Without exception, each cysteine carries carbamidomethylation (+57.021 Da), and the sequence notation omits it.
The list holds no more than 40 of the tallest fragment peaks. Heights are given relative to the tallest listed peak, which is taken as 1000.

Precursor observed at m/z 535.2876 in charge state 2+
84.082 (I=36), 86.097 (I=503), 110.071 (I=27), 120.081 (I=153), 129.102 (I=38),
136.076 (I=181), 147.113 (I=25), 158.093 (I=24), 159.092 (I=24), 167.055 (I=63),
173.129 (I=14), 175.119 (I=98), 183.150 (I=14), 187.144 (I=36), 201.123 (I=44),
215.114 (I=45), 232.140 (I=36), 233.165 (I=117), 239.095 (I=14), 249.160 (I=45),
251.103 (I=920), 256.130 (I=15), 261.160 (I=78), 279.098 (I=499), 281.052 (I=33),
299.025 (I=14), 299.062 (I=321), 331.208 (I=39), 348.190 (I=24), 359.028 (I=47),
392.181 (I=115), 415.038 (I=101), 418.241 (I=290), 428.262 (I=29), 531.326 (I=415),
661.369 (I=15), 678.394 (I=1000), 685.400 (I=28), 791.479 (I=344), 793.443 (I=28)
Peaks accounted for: 175.12 (y1 +R) | 232.14 (y2 +G) | 331.21 (y3 +V) | 418.24 (y4 +S) | 531.33 (y5 +L) | 678.39 (y6 +F) | 791.48 (y7 +I) | 279.10 (b2 +DY) | 392.18 (b3 +I) | 158.09 (y1-NH3) | 215.11 (y2-NH3) | 661.37 (y6-NH3) | 251.10 (a2) | 173.13 (LS-CO internal) | 201.12 (LS internal) | 233.17 (IF-CO internal) | 261.16 (IF internal) | 348.19 (FLS internal) | 86.10 (Imm-L/I) | 120.08 (Imm-F) | 136.08 (Imm-Y)
Sequence: DYIFLSVGR
Confidence in the match: confident
Alternative assignments: none in contention
Modifications: none; Formula: C50H76N12O14; Calculated mass: 1068.5604 Da; Explained intensity: 84%; Measured neutral mass: 1068.561 Da

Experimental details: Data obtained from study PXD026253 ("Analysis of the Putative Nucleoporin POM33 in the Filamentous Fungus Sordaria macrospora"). The sample was prepared from Sordaria macrospora. Conditions of this sample: material: mycelium; medium: biomalt maize medium (BMM), liquid; time: 3 days growth; extract: anti-TagRFP-T pulldown, in-gel tryptic digest. Cleaved with trypsin. For these measurements the instrument was Q Exactive HF. Processing: isotope clusters collapsed and converted to charge 1; other peaks left as measured.